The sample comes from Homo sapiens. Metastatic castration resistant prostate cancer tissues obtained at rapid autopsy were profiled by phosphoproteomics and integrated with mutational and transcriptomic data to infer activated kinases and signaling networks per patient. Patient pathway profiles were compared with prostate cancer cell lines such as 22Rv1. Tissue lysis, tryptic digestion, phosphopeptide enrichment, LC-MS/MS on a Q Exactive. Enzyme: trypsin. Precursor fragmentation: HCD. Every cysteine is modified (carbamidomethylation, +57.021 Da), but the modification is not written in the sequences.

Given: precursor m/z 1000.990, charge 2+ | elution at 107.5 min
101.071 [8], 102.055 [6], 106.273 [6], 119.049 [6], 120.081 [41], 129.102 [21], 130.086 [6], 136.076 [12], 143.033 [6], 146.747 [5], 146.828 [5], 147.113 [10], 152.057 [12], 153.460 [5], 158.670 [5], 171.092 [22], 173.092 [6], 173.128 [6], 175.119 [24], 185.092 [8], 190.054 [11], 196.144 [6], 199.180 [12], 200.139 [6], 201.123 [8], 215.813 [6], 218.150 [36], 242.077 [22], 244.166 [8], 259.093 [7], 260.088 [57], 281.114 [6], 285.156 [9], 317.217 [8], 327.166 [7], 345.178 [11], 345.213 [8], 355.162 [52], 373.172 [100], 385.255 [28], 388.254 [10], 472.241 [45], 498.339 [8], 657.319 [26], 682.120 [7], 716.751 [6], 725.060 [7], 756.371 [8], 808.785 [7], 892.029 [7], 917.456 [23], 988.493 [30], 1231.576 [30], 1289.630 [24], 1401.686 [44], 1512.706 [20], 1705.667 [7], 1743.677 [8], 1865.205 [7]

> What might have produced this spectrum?
(carb)-DTLVQGLNEAGDDLEAVAK
Match probability: 0.99

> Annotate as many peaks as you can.
101.071 [imm Q], 102.055 [imm E], 129.102 [y1-H2O], 130.086 [y1-NH3], 147.113 [y1], 200.139 [y2-H2O], 201.123 [y2-NH3], 218.150 [y2], 242.077 [b2-H2O], 260.088 [b2], 285.156 [int. VQG], 317.217 [y3], 345.178 [a3], 355.162 [b3-H2O], 373.172 [b3], 388.254 [y4], 472.241 [b4], 657.319 [b6], 756.371 [y15-H2O++], 917.456 [y9], 988.493 [y10], 1231.576 [y12], 1401.686 [y14], 1512.706 [y15-NH3]

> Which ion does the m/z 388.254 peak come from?
At m/z 388.254 the ion is y4, which denotes the last 4 residues (AVAK), charge 1+.

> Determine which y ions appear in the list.
y1, y2, y3, y4, y9, y10, y12 and y14.

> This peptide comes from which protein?
eIF5-mimic protein 1 (BZW2, Q9Y6E2), residues 32 to 50.